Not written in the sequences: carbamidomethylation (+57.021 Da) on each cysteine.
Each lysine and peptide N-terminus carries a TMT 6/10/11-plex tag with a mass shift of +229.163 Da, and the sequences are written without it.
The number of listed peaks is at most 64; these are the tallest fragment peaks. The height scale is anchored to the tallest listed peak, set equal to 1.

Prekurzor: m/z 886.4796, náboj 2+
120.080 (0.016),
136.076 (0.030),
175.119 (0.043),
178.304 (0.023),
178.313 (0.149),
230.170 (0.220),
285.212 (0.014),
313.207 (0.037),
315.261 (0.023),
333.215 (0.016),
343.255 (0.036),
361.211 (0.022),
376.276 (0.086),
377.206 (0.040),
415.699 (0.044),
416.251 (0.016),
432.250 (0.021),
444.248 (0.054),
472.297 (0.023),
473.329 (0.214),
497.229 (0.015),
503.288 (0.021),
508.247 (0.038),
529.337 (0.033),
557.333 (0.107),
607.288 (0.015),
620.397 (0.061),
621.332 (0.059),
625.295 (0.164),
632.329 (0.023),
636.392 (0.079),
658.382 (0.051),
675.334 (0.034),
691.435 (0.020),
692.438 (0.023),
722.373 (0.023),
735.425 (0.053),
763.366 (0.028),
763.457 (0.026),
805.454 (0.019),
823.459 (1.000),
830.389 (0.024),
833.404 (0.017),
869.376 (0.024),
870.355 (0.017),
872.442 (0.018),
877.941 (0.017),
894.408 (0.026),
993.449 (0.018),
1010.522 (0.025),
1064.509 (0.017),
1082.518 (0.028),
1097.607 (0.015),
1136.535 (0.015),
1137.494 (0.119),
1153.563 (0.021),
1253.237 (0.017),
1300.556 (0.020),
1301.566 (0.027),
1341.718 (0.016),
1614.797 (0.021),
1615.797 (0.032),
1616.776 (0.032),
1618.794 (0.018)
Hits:
1) MAAGDASFTAPFK (prob. 85%)
Molecular formula: C75[13C]8H128N16[15N]2O22S | Calculated mass: 1770.9380 Da | Share of listed intensity explained: 15% | Bond coverage: 8 of 12 | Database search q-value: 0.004 | Residues the ladder does not order: G4-D5, A6-S7, F8-T9, P11-F12
Peaks accounted for: 230.17 [whole tag]; 376.28 [y1]; 620.40 [y3]; 675.33 [b5]; 361.21 [b1]; 432.25 [b2]; 503.29 [b3]; 691.44 [y4]; 833.40 [b7]; 333.22 [a1]; 120.08 [imm. F]
Looks chimeric with: LECMMQDYPK/2 at m/z 886.95, with 472.30 [b2]; 473.33 [y2]; 632.33 [b3]; 636.39 [y3]; 763.37 [b4]; 894.41 [b5]; 1010.52 [y6]; 1137.49 [b7]; 1300.56 [b8]

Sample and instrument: Organism of origin: Arabidopsis thaliana. Recorded for this sample: strain: Col-4; material: seedlings; genotype: wild type; medium: half-strength Murashige and Skoog, 1% sucrose, agar; fraction: 5. The protease used was trypsin. Instrument and fragmentation method: Orbitrap Fusion Lumos, HCD.